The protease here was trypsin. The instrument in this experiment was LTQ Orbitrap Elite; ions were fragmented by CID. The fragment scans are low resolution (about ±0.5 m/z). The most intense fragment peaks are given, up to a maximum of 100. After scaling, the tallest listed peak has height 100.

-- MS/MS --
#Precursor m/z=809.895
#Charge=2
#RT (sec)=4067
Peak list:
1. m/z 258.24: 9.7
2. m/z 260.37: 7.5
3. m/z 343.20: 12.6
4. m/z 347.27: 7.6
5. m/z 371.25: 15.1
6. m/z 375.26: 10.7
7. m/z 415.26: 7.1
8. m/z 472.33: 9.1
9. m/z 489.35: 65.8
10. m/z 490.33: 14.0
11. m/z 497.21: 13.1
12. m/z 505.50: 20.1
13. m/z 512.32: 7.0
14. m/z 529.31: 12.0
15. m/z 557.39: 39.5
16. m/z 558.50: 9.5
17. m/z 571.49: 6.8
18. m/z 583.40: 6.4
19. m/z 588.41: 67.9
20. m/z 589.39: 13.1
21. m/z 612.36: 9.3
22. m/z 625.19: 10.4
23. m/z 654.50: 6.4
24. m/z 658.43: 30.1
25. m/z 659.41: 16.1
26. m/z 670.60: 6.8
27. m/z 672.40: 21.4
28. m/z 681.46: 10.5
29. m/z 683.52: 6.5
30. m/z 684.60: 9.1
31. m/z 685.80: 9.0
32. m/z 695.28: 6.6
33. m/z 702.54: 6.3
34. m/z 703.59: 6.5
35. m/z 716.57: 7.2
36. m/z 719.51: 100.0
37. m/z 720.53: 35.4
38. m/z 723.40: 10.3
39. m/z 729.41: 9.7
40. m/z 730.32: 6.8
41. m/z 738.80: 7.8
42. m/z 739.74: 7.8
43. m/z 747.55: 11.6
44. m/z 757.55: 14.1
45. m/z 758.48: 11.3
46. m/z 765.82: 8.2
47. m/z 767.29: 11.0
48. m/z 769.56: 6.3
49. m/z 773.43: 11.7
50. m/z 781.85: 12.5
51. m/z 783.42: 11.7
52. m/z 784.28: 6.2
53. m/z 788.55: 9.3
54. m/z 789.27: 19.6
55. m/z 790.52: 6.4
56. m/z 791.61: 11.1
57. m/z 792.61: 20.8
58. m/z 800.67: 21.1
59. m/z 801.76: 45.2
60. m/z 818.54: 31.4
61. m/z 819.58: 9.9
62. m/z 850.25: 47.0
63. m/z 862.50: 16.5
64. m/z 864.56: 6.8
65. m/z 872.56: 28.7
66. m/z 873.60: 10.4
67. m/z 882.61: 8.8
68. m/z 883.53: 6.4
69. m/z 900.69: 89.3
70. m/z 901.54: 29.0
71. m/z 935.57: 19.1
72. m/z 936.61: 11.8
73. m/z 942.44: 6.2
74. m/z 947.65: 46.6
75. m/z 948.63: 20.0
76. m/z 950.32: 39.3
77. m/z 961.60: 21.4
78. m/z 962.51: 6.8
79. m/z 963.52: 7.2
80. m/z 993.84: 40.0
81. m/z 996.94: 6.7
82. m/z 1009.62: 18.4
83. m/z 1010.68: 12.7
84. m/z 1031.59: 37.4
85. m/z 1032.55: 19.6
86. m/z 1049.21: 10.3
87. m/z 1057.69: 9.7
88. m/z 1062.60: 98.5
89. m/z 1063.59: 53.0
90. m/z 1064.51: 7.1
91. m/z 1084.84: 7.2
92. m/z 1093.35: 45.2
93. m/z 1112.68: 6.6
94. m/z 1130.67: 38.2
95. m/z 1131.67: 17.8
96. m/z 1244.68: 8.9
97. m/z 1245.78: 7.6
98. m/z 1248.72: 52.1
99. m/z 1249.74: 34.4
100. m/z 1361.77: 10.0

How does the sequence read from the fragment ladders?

The precursor sits at m/z 809.895 with charge 2+, so the neutral mass is 1617.775 Da.

Beginning at water plus a proton (19.018), read the y ions from the C-terminus:
y2 260.37: +241.35 = a gap (could be K/Q + L/I, in either order)
y3 375.26: +114.89 = D
y4 489.35: +114.09 = N
y5 588.41: +99.06 = V
y6 719.51: +131.10 = M
y7 818.54: +99.03 = V
y8 947.65: +129.11 = E
y9 1062.60: +114.95 = D
y10 1248.72: +186.12 = W
y11 1361.77: +113.05 = L/I
Remaining mass between the last y ion and MH+: 257.01 = a gap (could be A + W, or E + K/Q, or R + T, in either order)

b series from the N-terminal end, starting value H+ (1.007):
b(n) 258.24: +257.23 = a gap (could be A + W, or E + K/Q, or R + T, in either order)
b(n) 371.25: +113.01 = L/I
b(n) 557.39: +186.14 = W
b(n) 672.40: +115.01 = D
b(n) 1031.59: +359.19 = a gap that this step does not resolve
b(n) 1130.67: +99.08 = V
b(n) 1244.68: +114.01 = N
From the final b ion to the full peptide (MH+, water subtracted): 356.09 = a gap that this step does not resolve

Reading, N- to C-terminus: [257.23]LWDEVMVND[241.35] (unresolved stretches are given as masses). I and L are not distinguished.

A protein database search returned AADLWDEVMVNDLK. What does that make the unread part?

- AAD: calculated 257.101, observed 257.23
- LK: calculated 241.179, observed 241.35
Peptide mass: 1617.771 Da (calculated).

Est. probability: 99%
Peak identities: b3 at 258.24; y2 at 260.37; b4 at 371.25; y3 at 375.26; y4-NH3 at 472.33; y4 at 489.35; y4 M+1 at 490.33; a5 at 529.31; b5 at 557.39; b5 M+1 at 558.50; y5-NH3 at 571.49; y5 at 588.41; y5 M+1 at 589.39; y10++ at 625.19; b6-H2O at 654.50; b6 at 672.40; y11++ at 681.46; y6-NH3 at 702.54; y6 at 719.51; y6 M+1 at 720.53; a7 at 773.43; b7-H2O at 783.42; b7-H2O M+1 at 784.28; y7 at 818.54; y7 M+1 at 819.58; a8 at 872.56; b8-H2O at 882.61; y8 at 947.65; y8 M+1 at 948.63; b9 at 1031.59; b9 M+1 at 1032.55; y9 at 1062.60; y9 M+1 at 1063.59; b10-H2O at 1112.68; b10 at 1130.67; b10 M+1 at 1131.67; b11 at 1244.68; b11 M+1 at 1245.78; y10 at 1248.72; y10 M+1 at 1249.74; y11 at 1361.77